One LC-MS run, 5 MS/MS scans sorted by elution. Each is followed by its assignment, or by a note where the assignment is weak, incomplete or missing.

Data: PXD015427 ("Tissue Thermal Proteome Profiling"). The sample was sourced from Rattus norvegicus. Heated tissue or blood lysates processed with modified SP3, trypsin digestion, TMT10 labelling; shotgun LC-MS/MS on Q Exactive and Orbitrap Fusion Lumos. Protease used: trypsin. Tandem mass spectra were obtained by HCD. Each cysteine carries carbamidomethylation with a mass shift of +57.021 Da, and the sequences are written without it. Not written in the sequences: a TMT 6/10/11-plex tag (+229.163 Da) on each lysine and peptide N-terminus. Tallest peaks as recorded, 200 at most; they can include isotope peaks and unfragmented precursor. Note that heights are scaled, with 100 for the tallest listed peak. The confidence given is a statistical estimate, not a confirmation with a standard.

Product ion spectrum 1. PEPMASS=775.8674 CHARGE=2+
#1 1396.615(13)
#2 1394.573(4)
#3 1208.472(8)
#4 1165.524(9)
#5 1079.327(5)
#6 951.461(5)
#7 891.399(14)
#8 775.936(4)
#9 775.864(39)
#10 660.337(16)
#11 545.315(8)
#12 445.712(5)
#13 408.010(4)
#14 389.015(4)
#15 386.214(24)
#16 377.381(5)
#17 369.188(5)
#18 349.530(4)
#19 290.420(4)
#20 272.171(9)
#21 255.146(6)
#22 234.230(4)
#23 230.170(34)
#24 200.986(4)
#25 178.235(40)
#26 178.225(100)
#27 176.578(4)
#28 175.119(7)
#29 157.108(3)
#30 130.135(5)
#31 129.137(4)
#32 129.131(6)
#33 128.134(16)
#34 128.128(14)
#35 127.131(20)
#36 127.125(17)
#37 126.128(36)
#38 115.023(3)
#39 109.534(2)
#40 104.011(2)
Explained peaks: 175.119: y1, 272.171: y2, 386.214: y3, 891.399: y7, 1208.472: y10, 545.315: b3, 660.337: b4, 1165.524: b8, 157.108: y1-H2O, 255.146: y2-NH3, 369.188: y3-NH3, 775.864: precursor++, 230.170: whole tag, 126.128: reporter ion, 127.125: reporter ion, 127.131: reporter ion, 128.128: reporter ion, 128.134: reporter ion, 129.131: reporter ion, 129.137: reporter ion, 130.135: reporter ion
Ranked matches:
1. ISDDEW[+3.9949]ADNPR | good

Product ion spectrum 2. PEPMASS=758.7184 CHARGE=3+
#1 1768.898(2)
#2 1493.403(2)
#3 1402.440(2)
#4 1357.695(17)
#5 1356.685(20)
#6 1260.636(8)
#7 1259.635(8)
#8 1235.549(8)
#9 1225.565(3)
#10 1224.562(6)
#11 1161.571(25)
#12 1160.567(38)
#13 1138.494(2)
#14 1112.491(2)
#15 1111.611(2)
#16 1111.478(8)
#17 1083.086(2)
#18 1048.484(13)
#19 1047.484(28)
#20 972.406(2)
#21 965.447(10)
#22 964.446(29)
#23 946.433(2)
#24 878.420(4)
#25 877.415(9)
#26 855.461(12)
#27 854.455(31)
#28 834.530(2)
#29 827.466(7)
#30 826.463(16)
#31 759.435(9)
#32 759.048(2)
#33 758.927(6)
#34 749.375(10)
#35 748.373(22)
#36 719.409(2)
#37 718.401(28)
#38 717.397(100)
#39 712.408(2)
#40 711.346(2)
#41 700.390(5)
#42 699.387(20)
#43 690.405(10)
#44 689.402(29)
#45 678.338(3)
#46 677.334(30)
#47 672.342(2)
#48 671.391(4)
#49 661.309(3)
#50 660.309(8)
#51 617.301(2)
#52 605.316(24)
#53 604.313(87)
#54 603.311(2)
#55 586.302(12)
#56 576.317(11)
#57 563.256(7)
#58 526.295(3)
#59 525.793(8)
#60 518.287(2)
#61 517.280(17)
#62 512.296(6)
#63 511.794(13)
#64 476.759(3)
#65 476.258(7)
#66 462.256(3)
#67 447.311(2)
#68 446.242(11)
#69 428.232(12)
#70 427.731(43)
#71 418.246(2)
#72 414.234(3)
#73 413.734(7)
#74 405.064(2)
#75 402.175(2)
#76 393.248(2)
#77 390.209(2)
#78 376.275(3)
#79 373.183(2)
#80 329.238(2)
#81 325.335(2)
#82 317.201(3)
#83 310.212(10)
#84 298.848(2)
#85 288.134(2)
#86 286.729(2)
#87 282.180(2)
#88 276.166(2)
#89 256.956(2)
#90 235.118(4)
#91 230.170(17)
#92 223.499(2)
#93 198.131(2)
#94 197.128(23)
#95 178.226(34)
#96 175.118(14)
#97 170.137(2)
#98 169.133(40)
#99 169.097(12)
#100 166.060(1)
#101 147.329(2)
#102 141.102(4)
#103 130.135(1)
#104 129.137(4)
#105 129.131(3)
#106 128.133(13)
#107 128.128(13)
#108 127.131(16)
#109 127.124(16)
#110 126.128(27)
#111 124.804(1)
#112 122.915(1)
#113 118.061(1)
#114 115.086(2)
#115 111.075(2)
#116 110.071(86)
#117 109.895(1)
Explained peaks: 175.118: y1, 276.166: y2, 390.209: y3, 677.334: y5, 748.373: y6, 877.415: y7, 964.446: y8, 1111.478: y9, 1224.562: y10, 317.201: b1, 446.242: b2, 517.280: b3, 604.313: b4, 717.397: b5, 854.455: b6, 427.731: b6++, 476.258: b7++, 525.793: b8++, 373.183: y3-NH3, 563.256: y4-NH3, 660.309: y5-NH3, 946.433: y8-H2O, 1047.484: y9-CH4SO, 1160.567: y10-CH4SO, 1259.635: y11-CH4SO, 1356.685: y12-CH4SO, 586.302: b4-H2O, 699.387: b5-H2O, 418.246: a2, 576.317: a4, 689.402: a5, 826.463: a6, 141.102: internal-AP-CO, 169.097: internal-AP, 169.133: internal-PV-CO, 197.128: internal-PV, 235.118: internal-HP, 288.134: internal-PW[+3.9949], 310.212: internal-PVL, 402.175: internal-PW[+3.9949]N, 110.071: imm(H), 230.170: whole tag, 126.128: reporter ion, 127.124: reporter ion, 127.131: reporter ion, 128.128: reporter ion, 128.133: reporter ion, 129.131: reporter ion, 129.137: reporter ion, 130.135: reporter ion, 111.075: imm(H) iso1, 170.137: internal-PV-CO iso1, 198.131: internal-PV iso1, 428.232: b6++ iso1, 476.759: b7++ iso1, 518.287: b3 iso1, 526.295: b8++ iso1, 605.316: b4 iso1, 661.309: y5-NH3 iso1, 678.338: y5 iso1, 690.405: a5 iso1, 700.390: b5-H2O iso1, 718.401: b5 iso1, 719.409: b5 iso2, 749.375: y6 iso1, 827.466: a6 iso1, 855.461: b6 iso1, 878.420: y7 iso1, 965.447: y8 iso1, 1048.484: y9-CH4SO iso1, 1161.571: y10-CH4SO iso1, 1225.565: y10 iso1, 1260.636: y11-CH4SO iso1, 1357.695: y12-CH4SO iso1
Ranked matches:
1. SEASLHPVLM[+15.9949]SEAPW[+3.9949]NTR | good

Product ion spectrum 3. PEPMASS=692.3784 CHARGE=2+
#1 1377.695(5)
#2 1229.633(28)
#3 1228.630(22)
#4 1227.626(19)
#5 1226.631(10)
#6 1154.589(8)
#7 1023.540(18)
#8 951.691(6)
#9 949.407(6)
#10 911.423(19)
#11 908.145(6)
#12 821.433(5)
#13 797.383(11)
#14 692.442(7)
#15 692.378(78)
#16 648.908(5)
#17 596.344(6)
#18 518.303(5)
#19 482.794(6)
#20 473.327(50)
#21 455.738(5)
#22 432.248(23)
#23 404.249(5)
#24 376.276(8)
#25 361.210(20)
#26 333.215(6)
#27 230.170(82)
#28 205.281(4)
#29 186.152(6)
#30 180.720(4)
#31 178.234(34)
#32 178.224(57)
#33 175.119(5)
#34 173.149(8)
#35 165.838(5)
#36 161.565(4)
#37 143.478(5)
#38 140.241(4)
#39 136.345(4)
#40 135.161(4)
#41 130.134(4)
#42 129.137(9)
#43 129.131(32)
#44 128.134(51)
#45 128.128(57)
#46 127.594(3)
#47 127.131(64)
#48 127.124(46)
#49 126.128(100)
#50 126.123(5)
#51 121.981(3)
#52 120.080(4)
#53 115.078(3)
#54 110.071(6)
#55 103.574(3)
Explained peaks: 376.276: y1, 473.327: y2, 1023.540: y6, 361.210: b1, 432.248: b2, 797.383: b4, 911.423: b5, 333.215: a1, 404.249: a2, 692.378: precursor++, 120.080: imm(F), 230.170: whole tag, 126.123: reporter ion, 126.128: reporter ion, 127.124: reporter ion, 127.131: reporter ion, 128.128: reporter ion, 128.134: reporter ion, 129.131: reporter ion, 129.137: reporter ion, 130.134: reporter ion
Ranked matches:
1. MAFW[+31.9898]NPK | good

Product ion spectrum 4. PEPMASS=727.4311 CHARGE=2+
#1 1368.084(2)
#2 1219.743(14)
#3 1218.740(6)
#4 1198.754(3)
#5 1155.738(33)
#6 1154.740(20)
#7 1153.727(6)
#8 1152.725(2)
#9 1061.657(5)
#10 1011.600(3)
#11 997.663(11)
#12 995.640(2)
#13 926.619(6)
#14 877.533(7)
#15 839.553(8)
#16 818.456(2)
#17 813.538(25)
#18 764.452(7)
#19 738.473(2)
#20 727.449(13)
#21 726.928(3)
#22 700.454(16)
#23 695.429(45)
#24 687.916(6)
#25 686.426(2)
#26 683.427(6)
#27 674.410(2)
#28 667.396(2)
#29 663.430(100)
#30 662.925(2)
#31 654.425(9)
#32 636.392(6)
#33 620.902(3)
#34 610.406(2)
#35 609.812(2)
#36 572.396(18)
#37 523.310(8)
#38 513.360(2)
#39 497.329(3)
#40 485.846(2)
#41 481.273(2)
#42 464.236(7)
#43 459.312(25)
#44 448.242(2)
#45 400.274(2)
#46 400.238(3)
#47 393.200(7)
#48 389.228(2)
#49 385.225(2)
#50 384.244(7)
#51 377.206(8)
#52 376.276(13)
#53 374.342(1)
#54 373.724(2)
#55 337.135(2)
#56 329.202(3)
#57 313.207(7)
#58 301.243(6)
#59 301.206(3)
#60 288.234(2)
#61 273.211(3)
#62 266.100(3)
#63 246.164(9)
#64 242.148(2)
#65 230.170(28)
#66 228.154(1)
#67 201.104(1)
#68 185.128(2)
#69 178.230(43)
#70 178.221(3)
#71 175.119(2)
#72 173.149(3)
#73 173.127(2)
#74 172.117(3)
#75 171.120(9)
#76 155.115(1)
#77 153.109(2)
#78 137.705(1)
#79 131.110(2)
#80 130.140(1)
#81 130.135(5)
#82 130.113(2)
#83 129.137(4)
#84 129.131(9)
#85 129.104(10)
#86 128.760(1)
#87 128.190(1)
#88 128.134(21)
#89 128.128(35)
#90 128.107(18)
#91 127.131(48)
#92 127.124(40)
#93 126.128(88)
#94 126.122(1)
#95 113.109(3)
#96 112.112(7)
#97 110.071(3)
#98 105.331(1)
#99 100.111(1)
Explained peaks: 376.276: y1, 523.310: y2, 636.392: y3, 764.452: y4, 877.533: y5, 1061.657: y7, 393.200: b1, 464.236: b2, 818.456: b5, 459.312: y2-CH4SO, 572.396: y3-CH4SO, 700.454: y4-CH4SO, 813.538: y5-CH4SO, 926.619: y6-CH4SO, 997.663: y7-CH4SO, 695.429: precursor-CH4SO++, 230.170: whole tag, 126.122: reporter ion, 126.128: reporter ion, 127.124: reporter ion, 127.131: reporter ion, 128.128: reporter ion, 128.134: reporter ion, 129.131: reporter ion, 129.137: reporter ion, 130.135: reporter ion, 130.140: reporter ion
Ranked matches:
1. M[+31.9898]AILQIM[+15.9949]K | tentative

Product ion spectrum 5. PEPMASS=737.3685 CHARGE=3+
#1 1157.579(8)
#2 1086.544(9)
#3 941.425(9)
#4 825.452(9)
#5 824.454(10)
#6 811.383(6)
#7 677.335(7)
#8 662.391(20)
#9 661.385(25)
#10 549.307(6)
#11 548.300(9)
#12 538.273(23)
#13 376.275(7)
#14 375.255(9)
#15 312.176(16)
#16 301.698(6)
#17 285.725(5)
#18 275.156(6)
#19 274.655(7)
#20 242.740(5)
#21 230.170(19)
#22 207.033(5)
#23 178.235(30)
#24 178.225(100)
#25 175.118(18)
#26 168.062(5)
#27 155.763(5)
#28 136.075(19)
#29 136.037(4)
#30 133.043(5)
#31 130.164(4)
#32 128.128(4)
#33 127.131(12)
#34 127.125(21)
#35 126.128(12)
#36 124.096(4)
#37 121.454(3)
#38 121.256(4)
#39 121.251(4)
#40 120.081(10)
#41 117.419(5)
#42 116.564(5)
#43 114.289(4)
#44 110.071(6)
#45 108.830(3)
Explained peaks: 175.118: y1, 312.176: y2, 538.273: y4, 811.383: y6, 548.300: b2, 661.385: b3, 824.454: b4, 1086.544: b6, 1157.579: b7, 110.071: imm(H), 120.081: imm(F), 133.043: imm(C(cam)), 136.075: imm(Y), 230.170: whole tag, 126.128: reporter ion, 127.125: reporter ion, 127.131: reporter ion, 128.128: reporter ion, 549.307: b2 iso1, 662.391: b3 iso1, 825.452: b4 iso1
Ranked matches:
1. QW[+3.9949]LYFDALECLPEHR | good